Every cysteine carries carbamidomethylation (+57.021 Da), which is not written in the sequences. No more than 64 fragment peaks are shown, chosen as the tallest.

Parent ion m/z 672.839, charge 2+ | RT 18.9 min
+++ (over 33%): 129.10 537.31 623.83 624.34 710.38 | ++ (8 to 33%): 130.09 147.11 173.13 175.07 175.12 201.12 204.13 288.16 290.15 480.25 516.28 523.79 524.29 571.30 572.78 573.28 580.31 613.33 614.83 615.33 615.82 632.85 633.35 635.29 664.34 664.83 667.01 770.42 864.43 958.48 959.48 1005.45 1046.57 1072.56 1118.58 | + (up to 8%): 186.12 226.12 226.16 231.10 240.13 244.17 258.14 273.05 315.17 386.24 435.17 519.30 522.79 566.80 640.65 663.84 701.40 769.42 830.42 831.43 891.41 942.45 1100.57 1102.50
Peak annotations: {"y1-H2O": 129.10, "b5-H3PO4": 537.31, "y7": 710.38, "y2": 204.13, "y1": 147.11, "b2": 201.12, "y10-H3PO4 2+ iso1": 524.29, "y10-H3PO4": 1046.57, "y10-H3PO4 2+": 523.79, "a2": 173.13, "b5": 635.29, "y6": 613.33, "y1-NH3": 130.09, "y5": 516.28, "y10 2+": 572.78, "precursor-H2O 2+ iso1": 664.34, "precursor-H2O 2+": 663.84, "y3-NH3": 315.17, "internal PRT(ph)": 435.17, "y2-H2O": 186.12}
Putative peptide: VTPRT(ph)PPPSQGK (near certain)
Chemical formula: C55H94N17O20P
Calculated monoisotopic mass: 1343.6599 Da
Bond coverage: 6 of 11
From protein: Myelin basic protein (Mbp, P04370)
Protein's organism: Mus musculus
Precursor neutral mass: 1343.663 Da
Order taken from the database: V1-T2, P3-T5, P8-Q10

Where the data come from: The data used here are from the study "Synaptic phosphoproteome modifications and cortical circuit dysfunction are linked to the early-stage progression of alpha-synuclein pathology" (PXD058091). Source organism: Mus musculus. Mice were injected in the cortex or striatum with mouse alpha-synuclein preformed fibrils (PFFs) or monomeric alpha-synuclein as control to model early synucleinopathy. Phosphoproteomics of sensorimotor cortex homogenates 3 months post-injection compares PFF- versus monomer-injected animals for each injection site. The peptides result from digestion with trypsin. Mass spectrometer: Orbitrap Fusion Lumos. Fragmentation method: HCD.